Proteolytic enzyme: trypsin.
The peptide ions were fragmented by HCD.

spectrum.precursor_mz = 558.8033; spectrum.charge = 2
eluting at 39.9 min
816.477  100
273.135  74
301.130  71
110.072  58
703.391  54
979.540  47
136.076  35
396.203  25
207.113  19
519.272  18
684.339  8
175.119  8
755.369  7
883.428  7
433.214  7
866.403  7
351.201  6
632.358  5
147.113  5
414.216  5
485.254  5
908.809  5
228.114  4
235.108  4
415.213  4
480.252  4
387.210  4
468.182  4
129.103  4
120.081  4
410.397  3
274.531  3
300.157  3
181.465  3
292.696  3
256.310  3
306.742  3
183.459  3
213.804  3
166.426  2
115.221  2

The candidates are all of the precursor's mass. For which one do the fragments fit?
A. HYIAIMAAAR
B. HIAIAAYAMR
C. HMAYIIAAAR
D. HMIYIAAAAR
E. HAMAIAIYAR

The answer is HYIAIMAAAR, option A. b and y ions matched to peaks: 9 for A, 2 for B, 2 for C, 2 for D and 2 for E.

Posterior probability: 0.99
Peak identities: 175.119 is y1; 519.272 is y5; 632.358 is y6; 703.391 is y7; 816.477 is y8; 979.540 is y9; 301.130 is b2; 414.216 is b3; 485.254 is b4; 396.203 is b3-H2O; 273.135 is a2; 387.210 is int AIMA; 110.072 is H immonium; 136.076 is Y immonium